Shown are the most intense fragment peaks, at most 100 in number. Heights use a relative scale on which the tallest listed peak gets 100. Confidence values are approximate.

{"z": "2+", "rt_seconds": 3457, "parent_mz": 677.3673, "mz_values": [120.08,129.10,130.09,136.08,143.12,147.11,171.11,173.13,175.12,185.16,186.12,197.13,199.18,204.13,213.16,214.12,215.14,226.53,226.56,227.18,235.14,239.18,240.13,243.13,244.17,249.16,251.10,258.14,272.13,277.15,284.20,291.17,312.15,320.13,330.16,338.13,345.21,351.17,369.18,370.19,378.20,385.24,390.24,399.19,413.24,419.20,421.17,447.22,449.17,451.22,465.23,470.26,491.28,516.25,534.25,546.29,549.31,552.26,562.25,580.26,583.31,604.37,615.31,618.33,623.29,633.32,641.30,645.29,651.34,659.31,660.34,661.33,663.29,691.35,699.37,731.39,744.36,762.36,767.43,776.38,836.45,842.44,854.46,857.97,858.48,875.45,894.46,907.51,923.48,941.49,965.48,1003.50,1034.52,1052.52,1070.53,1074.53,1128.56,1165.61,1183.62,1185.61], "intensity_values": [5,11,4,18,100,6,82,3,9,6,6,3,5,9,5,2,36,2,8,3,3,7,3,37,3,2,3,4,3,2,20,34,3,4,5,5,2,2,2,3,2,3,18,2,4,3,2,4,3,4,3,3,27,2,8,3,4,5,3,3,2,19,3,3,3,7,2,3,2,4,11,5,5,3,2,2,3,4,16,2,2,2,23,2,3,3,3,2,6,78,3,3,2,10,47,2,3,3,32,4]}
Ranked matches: {"AVLESSYLTVSGK": "very high, 99%"}
Mods: none | Chemical formula: C60H100N14O21 | Calculated mass: 1352.7187 Da | Precursor error: +1.0 ppm | Explained intensity: 77% | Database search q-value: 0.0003 | From protein: Periplasmic protein involved in polysaccharide export (Ferpe_0100, H9U9R9) | Taxon: Fervidobacterium pennivorans | Measured neutral mass: 1352.720 Da | Residues the ladder does not order: A1-V2
Peaks accounted for:
y1-H2O	129.10
y1-NH3	130.09
Imm-Y	136.08
a2	143.12
y1	147.11
b2	171.11
int. VL-CO	185.16
y2-H2O	186.12
int. LT-H2O	197.13
y2	204.13
int. VL	213.16
int. LT	215.14
int. LE	243.13
int. YL-CO	249.16
int. SY	251.10
int. YL	277.15
b3	284.20
y3	291.17
int. LES-H2O	312.15
int. SSY-H2O	320.13
int. LES	330.16
int. SSY	338.13
int. YLT	378.20
a4	385.24
y4	390.24
b4	413.24
int. SSYL	451.22
int. SYLT	465.23
y5	491.28
y11-H2O(2+)	583.31
y6	604.37
y7	767.43
y8-H2O	836.45
y8	854.46
y9-H2O	923.48
y9	941.49
y10-H2O	1052.52
y10	1070.53
y11-H2O	1165.61
y11	1183.62

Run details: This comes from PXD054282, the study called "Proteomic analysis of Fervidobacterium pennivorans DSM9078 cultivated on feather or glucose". The analysed material came from Fervidobacterium pennivorans DSM 9078. The sample: strain: DSM 9078; genome: CP003260. Proteins were subjected to digestion with trypsin. Analysis was carried out on Orbitrap Exploris 480.